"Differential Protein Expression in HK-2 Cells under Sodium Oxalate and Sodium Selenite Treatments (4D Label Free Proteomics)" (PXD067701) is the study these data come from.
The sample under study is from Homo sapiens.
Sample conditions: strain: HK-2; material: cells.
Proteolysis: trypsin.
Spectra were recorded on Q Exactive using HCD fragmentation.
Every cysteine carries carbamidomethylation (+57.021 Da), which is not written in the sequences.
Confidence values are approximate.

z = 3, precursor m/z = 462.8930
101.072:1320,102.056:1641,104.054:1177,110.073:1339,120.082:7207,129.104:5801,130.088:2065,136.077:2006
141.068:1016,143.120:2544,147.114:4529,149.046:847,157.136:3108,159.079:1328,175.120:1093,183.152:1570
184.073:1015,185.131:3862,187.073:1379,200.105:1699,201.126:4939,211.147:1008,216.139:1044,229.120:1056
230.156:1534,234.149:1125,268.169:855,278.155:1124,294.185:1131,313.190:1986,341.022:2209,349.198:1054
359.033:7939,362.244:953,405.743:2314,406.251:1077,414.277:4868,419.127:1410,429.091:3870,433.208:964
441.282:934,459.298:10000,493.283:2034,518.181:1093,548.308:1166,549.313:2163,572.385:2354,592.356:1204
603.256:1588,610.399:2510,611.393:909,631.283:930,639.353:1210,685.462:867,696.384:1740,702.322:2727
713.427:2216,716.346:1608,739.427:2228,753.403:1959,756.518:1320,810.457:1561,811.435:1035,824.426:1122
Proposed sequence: no reliable match
Measured neutral mass: 1385.657 Da